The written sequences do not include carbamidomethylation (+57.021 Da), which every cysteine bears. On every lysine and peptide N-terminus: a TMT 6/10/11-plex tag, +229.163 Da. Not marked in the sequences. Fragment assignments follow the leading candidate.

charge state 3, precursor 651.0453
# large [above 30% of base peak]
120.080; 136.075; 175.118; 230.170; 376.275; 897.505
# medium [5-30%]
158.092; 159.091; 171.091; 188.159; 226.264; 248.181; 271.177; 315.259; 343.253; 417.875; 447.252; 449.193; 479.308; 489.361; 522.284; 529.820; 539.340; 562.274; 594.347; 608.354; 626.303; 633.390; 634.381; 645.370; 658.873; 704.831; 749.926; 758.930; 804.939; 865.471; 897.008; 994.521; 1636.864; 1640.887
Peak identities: 175.118 y1; 865.471 y7; 994.521 y8; 562.274 y9^2; 626.303 y10^2; 417.875 y10^3; 804.939 y11^2; 343.253 b1; 479.308 b4^2; 608.354 b6^2; 658.873 b7^2; 758.930 b9^2; 158.092 y1-NH3; 271.177 y2-NH3; 749.926 b9-H2O^2; 315.259 a1; 645.370 precursor-NH3^3; 120.080 immonium F; 230.170 cleaved tag
Peptide call: LKQEEETLSFIR
Posterior probability: 0.99
Chemical formula: C82[13C]8H149N19[15N]2O26; Matched intensity: 53%; Cleavages seen: 9 of 11; Taxon: Homo sapiens; Precursor neutral mass: 1950.114 Da

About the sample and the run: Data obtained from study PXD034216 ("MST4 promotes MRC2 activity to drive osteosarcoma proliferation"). The material is from Homo sapiens. The sample: strain: SaOS-2; material: osteosarcoma cells; tmt mix: MST4 overexpression and empty vector control, three replicates each. Proteins were digested with trypsin. Instrument used: Orbitrap Fusion. Fragmentation used: HCD.